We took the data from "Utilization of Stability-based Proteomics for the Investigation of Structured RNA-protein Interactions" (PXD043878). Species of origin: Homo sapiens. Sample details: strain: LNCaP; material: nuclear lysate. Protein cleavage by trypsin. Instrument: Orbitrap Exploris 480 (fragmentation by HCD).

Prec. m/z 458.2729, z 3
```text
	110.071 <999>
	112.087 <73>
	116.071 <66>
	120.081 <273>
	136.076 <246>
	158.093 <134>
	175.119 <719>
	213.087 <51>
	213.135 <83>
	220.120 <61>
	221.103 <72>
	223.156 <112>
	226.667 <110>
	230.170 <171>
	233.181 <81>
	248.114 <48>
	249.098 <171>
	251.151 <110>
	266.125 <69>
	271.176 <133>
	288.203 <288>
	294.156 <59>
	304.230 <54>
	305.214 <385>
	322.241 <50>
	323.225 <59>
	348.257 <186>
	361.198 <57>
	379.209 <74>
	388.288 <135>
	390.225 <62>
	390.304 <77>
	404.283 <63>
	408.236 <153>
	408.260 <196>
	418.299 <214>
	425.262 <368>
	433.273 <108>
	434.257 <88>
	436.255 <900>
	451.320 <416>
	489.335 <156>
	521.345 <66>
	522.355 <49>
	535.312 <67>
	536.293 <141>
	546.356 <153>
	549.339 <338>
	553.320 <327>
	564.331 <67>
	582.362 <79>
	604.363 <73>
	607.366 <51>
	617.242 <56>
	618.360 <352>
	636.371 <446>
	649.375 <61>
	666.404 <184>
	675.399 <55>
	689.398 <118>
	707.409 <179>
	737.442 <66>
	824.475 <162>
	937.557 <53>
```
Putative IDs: {"[+304.2071]-MLSALQHLR": 0.99}
Calculated monoisotopic mass: 1371.7981 Da; Matched intensity: 66%; Backbone bonds with an ion: 8 of 8; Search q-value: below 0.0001; Organism: Homo sapiens; Measured neutral mass: 1371.797 Da; Residues the ladder does not order: none
Peak labels: imm H (110.071); b1 (436.255); y1 (175.119); b3 (636.371); cleaved tag (305.214); y3 (425.262); b3-H2O (618.360); b2 (549.339); y4 (553.320); y2 (288.203); a1 (408.260); y5 (666.404); b4 (707.409); y7 (824.475); y3-NH3 (408.236); y4-NH3 (536.293); y1-NH3 (158.093); y2-NH3 (271.176); b4-H2O (689.398); internal-HL-CO (223.156); internal-HL (251.151); y3²⁺ (213.135); internal-LQH (379.209); imm R-NH3 (112.087); internal-QH (266.125); y4-H2O (535.312); a2 (521.345); y6 (737.442); y5-NH3 (649.375); y8 (937.557)